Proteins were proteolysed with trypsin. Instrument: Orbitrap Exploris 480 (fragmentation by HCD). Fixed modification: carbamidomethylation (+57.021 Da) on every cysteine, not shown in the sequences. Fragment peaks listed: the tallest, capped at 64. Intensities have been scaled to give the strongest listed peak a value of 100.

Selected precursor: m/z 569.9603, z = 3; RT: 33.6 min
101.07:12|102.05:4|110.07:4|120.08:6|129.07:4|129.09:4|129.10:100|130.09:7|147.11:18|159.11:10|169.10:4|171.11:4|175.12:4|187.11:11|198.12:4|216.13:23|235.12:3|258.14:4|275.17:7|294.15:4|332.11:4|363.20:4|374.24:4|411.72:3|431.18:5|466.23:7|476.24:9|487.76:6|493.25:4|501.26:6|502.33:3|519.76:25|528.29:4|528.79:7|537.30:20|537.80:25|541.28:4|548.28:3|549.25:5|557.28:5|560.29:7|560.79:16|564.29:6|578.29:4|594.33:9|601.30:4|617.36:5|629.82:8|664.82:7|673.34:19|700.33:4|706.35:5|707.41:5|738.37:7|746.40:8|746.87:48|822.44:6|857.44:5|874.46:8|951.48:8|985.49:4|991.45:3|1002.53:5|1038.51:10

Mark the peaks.
y1 +K 147.11 | y2 +Q 275.17 | y3 +V 374.24 | y4 +K 502.33 | y5 +D 617.36 | y6 +E 746.40 | y7 +Q 874.46 | y8 +Q 1002.53 | y10(2+) +AQ 601.30 | y11(2+) +G 629.82 | y12(2+) +S 673.34 | y13(2+) +F 746.87 | b2 +SK 216.13 | b3 +F 363.20 | b6 +SGA 578.29 | b7 +Q 706.35 | y1-H2O 129.10 | y1-NH3 130.09 | y2-NH3 258.14 | y7-NH3 857.44 | y8-NH3 985.49 | y8-NH3(2+) 493.25 | y9-NH3(2+) 557.28 | y12-NH3(2+) 664.82 | y13-NH3(2+) 738.37 | b2-H2O 198.12 | b6-H2O 560.29 | precursor-NH3(3+) 564.29 | imm Q 101.07 | imm E 102.05 | imm F 120.08

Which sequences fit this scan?
SKFSGAQQQEDKVQK
Estimated probability: 99%
Probable co-eluting peptide: VSEDIKTAM[Oxidation]K (2+), giving b2 187.11 | y2 294.15 | b4 431.18 | y4 466.23 | y5 594.33 | y6 707.41 | y7 822.44 | y8 951.48 | y9 1038.51